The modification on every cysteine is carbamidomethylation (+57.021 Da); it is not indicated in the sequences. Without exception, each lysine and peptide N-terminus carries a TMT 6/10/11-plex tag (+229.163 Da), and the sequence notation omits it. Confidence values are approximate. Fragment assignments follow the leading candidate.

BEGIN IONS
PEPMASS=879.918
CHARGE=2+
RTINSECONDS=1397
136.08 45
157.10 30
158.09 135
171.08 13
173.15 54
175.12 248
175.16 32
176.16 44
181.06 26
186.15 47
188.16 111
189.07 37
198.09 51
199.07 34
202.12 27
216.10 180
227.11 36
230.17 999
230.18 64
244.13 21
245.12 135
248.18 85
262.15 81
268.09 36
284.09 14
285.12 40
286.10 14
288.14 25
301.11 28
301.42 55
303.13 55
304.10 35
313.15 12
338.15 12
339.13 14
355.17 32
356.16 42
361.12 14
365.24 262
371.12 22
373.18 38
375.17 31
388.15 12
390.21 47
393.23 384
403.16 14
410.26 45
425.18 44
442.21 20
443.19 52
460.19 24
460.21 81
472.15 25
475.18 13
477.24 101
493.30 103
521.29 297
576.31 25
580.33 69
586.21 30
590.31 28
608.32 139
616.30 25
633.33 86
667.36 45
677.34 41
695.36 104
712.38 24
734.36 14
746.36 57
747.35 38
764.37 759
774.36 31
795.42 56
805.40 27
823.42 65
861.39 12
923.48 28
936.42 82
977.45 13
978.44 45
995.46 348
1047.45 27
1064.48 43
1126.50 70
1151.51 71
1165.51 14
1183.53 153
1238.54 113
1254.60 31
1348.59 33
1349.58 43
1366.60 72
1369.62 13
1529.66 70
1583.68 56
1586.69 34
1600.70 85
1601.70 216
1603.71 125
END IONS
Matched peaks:
175.12,y1 +R
262.15,y2 +S
390.21,y3 +Q
477.24,y4 +S
576.31,y5 +V
633.33,y6 +G
764.37,y7 +M
936.42,y9 +GD
1064.48,y10 +Q
1151.51,y11 +S
1238.54,y12 +S
1366.60,y13 +Q
393.23,b1 +Y
521.29,b2 +Q
608.32,b3 +S
695.36,b4 +S
823.42,b5 +Q
995.46,b7 +GD
1126.50,b8 +M
1183.53,b9 +G
1369.62,b11 +VS
158.09,y1-NH3
245.12,y2-NH3
373.18,y3-NH3
460.21,y4-NH3
616.30,y6-NH3
746.36,y7-H2O
747.35,y7-NH3
861.39,y8-H2O
1047.45,y10-NH3
1348.59,y13-H2O
1349.58,y13-NH3
590.31,b3-H2O
677.34,b4-H2O
805.40,b5-H2O
977.45,b7-H2O
978.44,b7-NH3
1165.51,b9-H2O
365.24,a1
493.30,a2
580.33,a3
667.36,a4
795.42,a5
157.10,GV internal
189.07,MG internal
198.09,QS-H2O internal
216.10,QS internal
244.13,GVS internal
285.12,QSS-H2O internal
288.14,MGV internal
301.11,QGD internal
303.13,QSS internal
304.10,GDM internal
361.12,GDMG internal
375.17,MGVS internal
388.15,SQGD internal
403.16,DMGV internal
136.08,imm Y
230.17,cleaved tag
Peptide call: YQSSQGDMGVSQSR (99%)
Modified residues: only the fixed ones | Calculated mass: 1757.8206 Da | Bond coverage: 12 of 13 | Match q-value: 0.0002 | Protein's organism: Mus musculus | Residues whose order the peaks leave open: G6-D7

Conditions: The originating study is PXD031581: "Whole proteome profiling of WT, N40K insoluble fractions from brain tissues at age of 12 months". Taxon: Mus musculus. Sample conditions: run type: fraction series; material: hippocampus; time: 12 months of age; extract: RIPA-insoluble fraction (8 M urea, 2% SDS); tmt mix: wild type and N40K transgenic; fraction: 30. Cleavage enzyme: trypsin. Mass spectrometer: Q Exactive HF. Fragmentation method: HCD.